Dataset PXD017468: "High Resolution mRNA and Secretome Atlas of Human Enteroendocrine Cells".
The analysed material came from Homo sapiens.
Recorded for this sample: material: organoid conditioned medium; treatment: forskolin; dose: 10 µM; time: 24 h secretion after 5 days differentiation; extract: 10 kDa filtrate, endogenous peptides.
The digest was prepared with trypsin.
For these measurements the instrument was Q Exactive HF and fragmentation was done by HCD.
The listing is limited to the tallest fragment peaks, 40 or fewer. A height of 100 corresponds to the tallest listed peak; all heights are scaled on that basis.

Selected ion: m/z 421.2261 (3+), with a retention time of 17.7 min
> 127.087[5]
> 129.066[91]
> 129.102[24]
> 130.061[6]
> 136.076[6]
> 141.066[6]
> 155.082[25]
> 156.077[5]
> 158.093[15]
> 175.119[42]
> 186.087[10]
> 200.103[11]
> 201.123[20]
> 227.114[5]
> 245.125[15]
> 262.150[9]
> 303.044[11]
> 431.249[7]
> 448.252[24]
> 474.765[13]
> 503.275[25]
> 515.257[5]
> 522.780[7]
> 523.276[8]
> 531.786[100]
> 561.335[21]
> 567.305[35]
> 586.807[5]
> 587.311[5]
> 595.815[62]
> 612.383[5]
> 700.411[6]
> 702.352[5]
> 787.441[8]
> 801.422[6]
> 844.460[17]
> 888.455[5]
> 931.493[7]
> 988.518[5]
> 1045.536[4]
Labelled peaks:
y1 +R 175.119
y2 +S 262.150
y4 +SV 448.252
y5 +I 561.335
y8++ +GSR 431.249
y9++ +S 474.765
y10++ +G 503.275
y11++ +G 531.786
y12++ +A 567.305
y13++ +G 595.815
b2 +AG 129.066
b3 +A 200.103
y1-NH3 158.093
y2-NH3 245.125
y6-NH3 700.411
y7-NH3 787.441
y8-NH3 844.460
y9-NH3 931.493
y10-NH3 988.518
y11-NH3 1045.536
y11-H2O++ 522.780
y11-NH3++ 523.276
y13-H2O++ 586.807
internal GAG 186.087
internal IS 201.123
y13-H2O++ M+1 587.311
Assignment: AGAGGSGSRISVSR 0.99
Mods: none
Formula: C49H88N20O19
Calculated mass: 1260.6535 Da
Precursor mass error: +2.4 ppm
Bonds covered: 10 of 13
Neutral mass: 1260.656 Da
Cleavage: one end was not made by the enzyme